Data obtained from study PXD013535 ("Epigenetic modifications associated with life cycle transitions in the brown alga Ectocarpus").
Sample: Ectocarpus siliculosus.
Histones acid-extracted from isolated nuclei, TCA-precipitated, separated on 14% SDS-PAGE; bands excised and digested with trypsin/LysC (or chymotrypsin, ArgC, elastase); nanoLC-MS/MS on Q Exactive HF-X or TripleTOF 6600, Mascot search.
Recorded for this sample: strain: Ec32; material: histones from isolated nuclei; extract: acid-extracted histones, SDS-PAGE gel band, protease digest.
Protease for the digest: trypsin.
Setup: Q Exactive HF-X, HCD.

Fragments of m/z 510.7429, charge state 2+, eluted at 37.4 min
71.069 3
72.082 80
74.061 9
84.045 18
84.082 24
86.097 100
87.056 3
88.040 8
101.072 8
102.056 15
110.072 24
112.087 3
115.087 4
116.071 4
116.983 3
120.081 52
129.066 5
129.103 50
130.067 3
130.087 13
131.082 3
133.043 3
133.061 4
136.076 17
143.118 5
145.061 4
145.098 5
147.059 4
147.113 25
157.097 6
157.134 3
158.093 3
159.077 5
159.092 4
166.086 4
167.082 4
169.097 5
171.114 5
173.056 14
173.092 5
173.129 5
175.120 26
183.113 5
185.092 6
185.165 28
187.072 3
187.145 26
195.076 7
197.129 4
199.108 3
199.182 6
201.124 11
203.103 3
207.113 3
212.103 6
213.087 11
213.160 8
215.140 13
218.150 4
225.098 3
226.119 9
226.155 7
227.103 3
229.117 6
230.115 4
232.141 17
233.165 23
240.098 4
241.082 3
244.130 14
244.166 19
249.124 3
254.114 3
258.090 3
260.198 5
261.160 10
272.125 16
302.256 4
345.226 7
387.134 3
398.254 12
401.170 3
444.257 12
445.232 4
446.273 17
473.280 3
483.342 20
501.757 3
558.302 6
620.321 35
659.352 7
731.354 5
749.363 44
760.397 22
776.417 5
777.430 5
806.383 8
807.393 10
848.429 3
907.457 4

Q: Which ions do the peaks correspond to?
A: 175.120: y1 +R | 232.141: y2 +G | 345.226: y3 +L | 446.273: y4 +T | 620.321: y5 +C[Propionamide] | 749.363: y6 +E | 848.429: y7 +V | 173.056: b2 +DG | 272.125: b3 +V | 401.170: b4 +E | 158.093: y1-NH3 | 731.354: y6-H2O | 254.114: b3-H2O | 88.040: a1 | 145.061: a2 | 244.130: a3 | 72.082: immonium V | 74.061: immonium T | 84.045: immonium E-H2O | 86.097: immonium L/I | 102.056: immonium E | 112.087: immonium R-NH3

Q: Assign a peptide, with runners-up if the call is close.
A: DGVEC[Propionamide]TLGR
Confidence: highly likely, 90%

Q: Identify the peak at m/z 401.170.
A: m/z 401.170 is b4: the first 4 residues (DGVE), charge 1+.

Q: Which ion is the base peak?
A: That peak, m/z 86.097, is immonium L/I: the immonium ion of leucine or isoleucine.